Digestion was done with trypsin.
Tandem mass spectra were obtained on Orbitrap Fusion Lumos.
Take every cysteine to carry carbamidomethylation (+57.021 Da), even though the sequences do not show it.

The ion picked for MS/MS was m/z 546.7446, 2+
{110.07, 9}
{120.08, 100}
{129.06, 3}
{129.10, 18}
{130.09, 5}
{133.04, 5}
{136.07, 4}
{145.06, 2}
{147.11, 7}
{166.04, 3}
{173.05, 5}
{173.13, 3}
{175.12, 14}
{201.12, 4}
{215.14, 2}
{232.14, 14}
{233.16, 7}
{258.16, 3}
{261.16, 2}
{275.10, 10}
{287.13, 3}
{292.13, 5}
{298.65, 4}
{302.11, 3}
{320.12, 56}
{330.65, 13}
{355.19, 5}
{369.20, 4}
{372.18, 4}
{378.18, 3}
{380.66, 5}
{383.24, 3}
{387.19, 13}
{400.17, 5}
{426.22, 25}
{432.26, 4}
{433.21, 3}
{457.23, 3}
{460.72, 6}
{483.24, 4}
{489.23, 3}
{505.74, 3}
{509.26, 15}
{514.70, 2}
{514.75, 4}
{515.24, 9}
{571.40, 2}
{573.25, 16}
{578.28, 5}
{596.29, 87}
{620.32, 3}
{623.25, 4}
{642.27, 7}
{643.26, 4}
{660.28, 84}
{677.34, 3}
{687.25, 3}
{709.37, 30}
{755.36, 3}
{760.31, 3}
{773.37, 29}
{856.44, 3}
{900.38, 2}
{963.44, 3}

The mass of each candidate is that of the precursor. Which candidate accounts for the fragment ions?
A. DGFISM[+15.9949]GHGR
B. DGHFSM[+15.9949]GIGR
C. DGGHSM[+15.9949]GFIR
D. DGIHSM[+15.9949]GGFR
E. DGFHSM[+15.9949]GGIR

Candidate A. b and y ions matched: 15 for A, 5 for B, 4 for C, 4 for D and 7 for E.

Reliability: almost certain, 99%
Marked peaks:
- y1, 175.12
- y2, 232.14
- y3, 369.20
- y4, 426.22
- y5, 573.25
- y5++, 287.13
- y6, 660.28
- y6++, 330.65
- y7, 773.37
- y7++, 387.19
- y8++, 460.72
- y9++, 489.23
- b2, 173.05
- b3, 320.12
- b4, 433.21
- y5-CH4SO, 509.26
- y6-CH4SO, 596.29
- y6-H2O, 642.27
- y6-NH3, 643.26
- y6-CH4SO++, 298.65
- y7-CH4SO, 709.37
- y7-H2O, 755.36
- y7-CH4SO++, 355.19
- y7-H2O++, 378.18
- y8-CH4SO, 856.44
- y9-CH4SO++, 457.23
- b3-H2O, 302.11
- a2, 145.06
- a3, 292.13
- precursor-CH4SO++, 514.75
- int IS-CO, 173.13
- int IS, 201.12
- int FI-CO, 233.16
- int FI, 261.16
- imm. H, 110.07
- imm. F, 120.08